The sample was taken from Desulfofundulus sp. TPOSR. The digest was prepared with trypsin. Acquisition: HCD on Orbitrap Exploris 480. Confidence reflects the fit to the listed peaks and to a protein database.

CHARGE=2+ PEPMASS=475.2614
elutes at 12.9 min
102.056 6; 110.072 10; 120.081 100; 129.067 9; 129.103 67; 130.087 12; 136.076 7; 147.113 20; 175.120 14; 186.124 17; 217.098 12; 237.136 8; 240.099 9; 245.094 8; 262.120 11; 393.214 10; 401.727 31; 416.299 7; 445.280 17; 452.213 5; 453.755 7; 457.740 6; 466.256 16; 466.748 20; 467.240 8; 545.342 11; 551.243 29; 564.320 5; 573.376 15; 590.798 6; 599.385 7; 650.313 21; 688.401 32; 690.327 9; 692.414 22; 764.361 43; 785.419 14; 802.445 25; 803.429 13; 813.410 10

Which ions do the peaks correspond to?
120.081 (Imm-F), 129.103 (y1-H2O), 130.087 (y1-NH3), 147.113 (y1), 186.124 (int(KG)), 245.094 (b2-NH3), 262.120 (b2), 393.214 (y7-NH3 2+), 401.727 (y7 2+), 445.280 (y4), 466.256 (parent-H2O 2+), 466.748 (parent-NH3 2+), 573.376 (y5), 688.401 (y6), 690.327 (b6), 785.419 (y7-NH3), 802.445 (y7)

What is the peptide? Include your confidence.
FNDKGQLK
Conf.: high

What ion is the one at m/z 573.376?
m/z 573.376 is y5: the last 5 residues (KGQLK), charge 1+.